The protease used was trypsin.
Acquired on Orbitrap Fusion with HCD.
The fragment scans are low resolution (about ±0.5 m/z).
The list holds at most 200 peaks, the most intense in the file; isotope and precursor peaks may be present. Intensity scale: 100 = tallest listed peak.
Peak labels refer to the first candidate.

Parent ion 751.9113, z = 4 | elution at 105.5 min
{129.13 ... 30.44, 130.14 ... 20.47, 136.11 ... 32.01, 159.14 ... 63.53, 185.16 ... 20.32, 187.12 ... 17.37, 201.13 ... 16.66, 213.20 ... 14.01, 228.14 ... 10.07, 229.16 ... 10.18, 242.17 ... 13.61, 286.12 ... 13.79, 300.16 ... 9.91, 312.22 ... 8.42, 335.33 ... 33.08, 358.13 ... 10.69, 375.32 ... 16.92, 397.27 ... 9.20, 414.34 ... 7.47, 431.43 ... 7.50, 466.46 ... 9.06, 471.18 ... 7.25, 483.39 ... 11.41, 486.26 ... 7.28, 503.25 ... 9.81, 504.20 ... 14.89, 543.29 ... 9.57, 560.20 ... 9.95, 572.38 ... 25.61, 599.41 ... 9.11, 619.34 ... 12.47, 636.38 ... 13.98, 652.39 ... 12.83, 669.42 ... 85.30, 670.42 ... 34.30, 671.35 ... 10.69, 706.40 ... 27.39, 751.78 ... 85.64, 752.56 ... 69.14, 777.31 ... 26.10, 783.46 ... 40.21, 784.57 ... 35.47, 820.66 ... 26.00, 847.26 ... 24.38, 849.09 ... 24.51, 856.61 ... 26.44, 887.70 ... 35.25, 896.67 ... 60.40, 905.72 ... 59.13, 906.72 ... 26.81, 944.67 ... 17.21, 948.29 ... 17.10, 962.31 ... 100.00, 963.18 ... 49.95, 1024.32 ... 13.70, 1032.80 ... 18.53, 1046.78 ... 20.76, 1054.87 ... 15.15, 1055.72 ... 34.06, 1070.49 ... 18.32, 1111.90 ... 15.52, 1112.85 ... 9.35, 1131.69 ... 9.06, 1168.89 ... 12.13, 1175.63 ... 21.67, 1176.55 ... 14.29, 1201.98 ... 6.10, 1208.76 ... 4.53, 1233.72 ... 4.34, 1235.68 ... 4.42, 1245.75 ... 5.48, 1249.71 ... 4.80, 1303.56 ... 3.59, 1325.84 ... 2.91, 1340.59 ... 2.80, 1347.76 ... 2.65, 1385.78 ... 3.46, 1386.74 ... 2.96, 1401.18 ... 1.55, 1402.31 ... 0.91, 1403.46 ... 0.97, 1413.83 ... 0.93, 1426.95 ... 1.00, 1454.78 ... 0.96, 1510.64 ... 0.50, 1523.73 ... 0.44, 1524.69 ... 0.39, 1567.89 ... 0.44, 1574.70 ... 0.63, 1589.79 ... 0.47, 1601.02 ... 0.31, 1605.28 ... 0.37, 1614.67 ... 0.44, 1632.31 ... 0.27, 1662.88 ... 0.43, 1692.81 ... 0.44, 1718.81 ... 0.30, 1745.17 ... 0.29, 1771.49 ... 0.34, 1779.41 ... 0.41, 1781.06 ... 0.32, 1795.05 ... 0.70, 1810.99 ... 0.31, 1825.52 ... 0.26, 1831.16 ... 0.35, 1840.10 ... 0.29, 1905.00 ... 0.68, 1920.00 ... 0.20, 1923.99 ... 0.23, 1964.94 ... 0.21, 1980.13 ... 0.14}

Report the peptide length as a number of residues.
28 residues.

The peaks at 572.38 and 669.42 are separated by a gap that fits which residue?
Here the gap is 97.04, a match for proline (P) with its residue mass of 97.05.

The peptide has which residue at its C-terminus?
K, that is, lysine.

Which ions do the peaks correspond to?
572.38 y6, 669.42 y7, 335.33 y7++, 783.46 y8, 896.67 y9, 1175.63 y22++, 543.29 b5, 466.46 b9++, 1385.78 b13, 905.72 b17++, 962.31 b18++, 1054.87 b19++, 1111.90 b20++, 1168.89 b21++, 129.13 y1-H2O, 187.12 y2-NH3, 300.16 y3-NH3, 652.39 y7-NH3, 847.26 b16-H2O++, 1131.69 y21++ or a11, 159.14 immonium W, 670.42 y7 isotope, 1386.74 b13 isotope

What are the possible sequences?
KEVADLSMGDLLLHTSVIWLNPPASLGK (confidence 0.99)

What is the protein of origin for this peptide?
Rho guanine nucleotide exchange factor TIAM1 (Tiam1, Q60610), residues 1257 to 1284.